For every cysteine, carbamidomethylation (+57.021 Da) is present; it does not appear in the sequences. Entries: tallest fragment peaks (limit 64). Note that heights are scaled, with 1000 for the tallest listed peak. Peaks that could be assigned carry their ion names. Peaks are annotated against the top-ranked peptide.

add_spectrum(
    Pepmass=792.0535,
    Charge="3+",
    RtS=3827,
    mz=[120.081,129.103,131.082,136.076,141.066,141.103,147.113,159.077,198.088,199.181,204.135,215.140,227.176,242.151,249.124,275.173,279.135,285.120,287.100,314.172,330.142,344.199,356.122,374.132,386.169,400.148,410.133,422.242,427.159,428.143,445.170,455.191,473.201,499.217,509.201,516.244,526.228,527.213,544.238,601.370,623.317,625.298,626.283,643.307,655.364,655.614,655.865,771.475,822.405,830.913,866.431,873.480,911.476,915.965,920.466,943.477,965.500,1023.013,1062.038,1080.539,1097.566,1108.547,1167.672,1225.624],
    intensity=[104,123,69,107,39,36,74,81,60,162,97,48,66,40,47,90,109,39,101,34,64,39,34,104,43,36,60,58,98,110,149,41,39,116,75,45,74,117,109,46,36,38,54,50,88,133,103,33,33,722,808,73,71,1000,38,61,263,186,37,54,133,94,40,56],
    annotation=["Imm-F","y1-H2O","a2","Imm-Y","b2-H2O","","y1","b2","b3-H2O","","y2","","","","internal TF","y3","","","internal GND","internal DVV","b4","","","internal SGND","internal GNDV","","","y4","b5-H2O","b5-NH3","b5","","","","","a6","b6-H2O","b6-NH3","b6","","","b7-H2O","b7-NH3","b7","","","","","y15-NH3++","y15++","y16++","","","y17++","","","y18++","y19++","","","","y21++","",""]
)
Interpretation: ASGNDVVAPYADRFPGSTFFAGK, probability 99%
PTMs: none
Formula: C108H156N28O33
Calculated mass: 2373.1390 Da
Backbone bonds with an ion: 10 of 22
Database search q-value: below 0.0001
Neutral mass: 2373.139 Da
Order not shown by the fragments: A1-S2, G3-N4, P9-F19

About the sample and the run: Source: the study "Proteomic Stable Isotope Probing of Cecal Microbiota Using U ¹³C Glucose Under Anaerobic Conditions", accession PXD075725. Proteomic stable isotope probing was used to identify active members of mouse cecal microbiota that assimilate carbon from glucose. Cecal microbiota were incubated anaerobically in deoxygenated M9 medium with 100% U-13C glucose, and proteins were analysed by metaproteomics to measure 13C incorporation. Proteins extracted from anaerobic cultures, FASP trypsin digestion (30 kDa filters), desalted; 1 µg peptides on XSelect CSH C18 nanoLC, 90 min gradient, Orbitrap Fusion DDA, HCD MS2 at 30,000 resolution, 5 m/z isolation window. Experimental condition: organism: mouse cecal microbiota; treatment: 100% U-13C glucose labelling; medium: deoxygenated M9 medium with 0.3 g/L sodium thioglycolate; setting: anaerobic incubation. Digestion protease: trypsin. Instrument and fragmentation method: Orbitrap Fusion Lumos, HCD.